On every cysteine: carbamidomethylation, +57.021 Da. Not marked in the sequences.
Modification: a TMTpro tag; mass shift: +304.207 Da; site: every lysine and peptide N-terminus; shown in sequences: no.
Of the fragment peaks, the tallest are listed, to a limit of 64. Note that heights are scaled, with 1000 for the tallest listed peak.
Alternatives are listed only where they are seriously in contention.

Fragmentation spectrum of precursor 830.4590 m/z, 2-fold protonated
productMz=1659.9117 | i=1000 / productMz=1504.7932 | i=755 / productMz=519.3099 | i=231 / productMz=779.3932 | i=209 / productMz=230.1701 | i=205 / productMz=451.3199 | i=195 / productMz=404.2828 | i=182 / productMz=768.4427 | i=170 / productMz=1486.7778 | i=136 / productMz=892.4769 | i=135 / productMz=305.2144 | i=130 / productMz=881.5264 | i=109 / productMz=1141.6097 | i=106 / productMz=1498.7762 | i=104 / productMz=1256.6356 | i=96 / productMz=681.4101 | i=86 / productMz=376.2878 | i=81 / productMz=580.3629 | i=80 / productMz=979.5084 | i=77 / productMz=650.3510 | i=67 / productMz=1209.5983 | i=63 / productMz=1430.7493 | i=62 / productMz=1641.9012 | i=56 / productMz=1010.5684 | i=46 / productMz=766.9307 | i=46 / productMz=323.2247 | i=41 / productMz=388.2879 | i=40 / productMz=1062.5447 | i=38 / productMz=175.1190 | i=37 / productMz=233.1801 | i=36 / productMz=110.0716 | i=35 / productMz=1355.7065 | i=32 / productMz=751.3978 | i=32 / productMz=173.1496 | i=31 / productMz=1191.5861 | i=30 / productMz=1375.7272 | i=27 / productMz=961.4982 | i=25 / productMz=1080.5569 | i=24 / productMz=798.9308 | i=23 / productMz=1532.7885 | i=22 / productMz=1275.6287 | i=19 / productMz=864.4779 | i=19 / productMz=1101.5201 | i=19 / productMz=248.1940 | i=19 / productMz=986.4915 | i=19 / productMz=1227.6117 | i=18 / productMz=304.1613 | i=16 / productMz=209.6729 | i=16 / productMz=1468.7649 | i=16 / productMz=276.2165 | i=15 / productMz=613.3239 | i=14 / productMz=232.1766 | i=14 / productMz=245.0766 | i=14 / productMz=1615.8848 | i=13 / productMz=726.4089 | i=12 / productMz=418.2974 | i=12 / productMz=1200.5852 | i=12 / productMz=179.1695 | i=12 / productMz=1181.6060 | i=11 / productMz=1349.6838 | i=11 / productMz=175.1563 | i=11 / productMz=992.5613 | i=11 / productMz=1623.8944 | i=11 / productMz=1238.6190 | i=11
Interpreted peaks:
451.3199 → y1
580.3629 → y2
681.4101 → y3
768.4427 → y4
881.5264 → y5
1010.5684 → y6
1141.6097 → y7
1256.6356 → y8
404.2828 → b1
519.3099 → b2
650.3510 → b3
779.3932 → b4
892.4769 → b5
979.5084 → b6
1080.5569 → b7
1209.5983 → b8
992.5613 → y6-H2O
1238.6190 → y8-H2O
961.4982 → b6-H2O
1062.5447 → b7-H2O
1191.5861 → b8-H2O
376.2878 → a1
751.3978 → a4
864.4779 → a5
1181.6060 → a8
1659.9117 → prec
305.2144 → intact tag
Suggested sequence: VDMELSTEK, confident
Elemental formula: C59[13C]14H124N12[15N]4O24S
Monoisotopic mass: 1658.9046 Da
Error: -0.7 ppm
Share of listed intensity explained: 62%
Bond coverage: 8 of 8
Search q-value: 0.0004
Protein's organism: Python bivittatus

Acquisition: The sample is from Python bivittatus. The sample: material: heart ventricle tissue; mixed: pooled feeding timepoints (TMT multiplex). Proteins were digested with trypsin. Measured on Q Exactive HF-X. Note that fragments of known charge are reported as if singly charged.